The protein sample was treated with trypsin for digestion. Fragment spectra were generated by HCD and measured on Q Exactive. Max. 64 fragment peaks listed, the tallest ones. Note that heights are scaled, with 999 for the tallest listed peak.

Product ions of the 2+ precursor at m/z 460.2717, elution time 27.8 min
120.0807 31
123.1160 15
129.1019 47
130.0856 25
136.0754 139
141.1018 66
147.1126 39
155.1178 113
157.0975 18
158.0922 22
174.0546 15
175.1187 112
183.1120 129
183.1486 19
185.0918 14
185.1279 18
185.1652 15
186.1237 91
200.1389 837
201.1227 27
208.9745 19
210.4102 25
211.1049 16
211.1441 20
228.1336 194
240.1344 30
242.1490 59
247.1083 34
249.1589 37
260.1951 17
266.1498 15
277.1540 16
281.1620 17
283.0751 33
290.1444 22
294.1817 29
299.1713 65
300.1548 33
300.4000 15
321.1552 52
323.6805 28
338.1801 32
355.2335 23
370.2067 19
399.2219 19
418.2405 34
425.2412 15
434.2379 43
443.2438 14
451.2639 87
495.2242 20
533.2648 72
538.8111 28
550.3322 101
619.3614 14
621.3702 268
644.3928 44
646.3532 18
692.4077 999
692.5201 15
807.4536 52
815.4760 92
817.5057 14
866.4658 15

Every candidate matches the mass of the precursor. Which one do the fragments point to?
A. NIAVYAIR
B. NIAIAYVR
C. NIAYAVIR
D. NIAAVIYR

D, NIAAVIYR.

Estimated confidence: 99%
Ions assigned:
136.0754 → immonium Y
158.0922 → y1-NH3
175.1187 → y1
185.1279 → internal IA
200.1389 → a2
211.1049 → b2-NH3
228.1336 → b2
242.1490 → internal AAV
249.1589 → internal IY-CO
277.1540 → internal IY
281.1620 → b3-H2O
299.1713 → b3
321.1552 → y2-NH3
338.1801 → y2
355.2335 → internal IAAV
370.2067 → b4
434.2379 → y3-NH3
451.2639 → y3
550.3322 → y4
621.3702 → y5
692.4077 → y6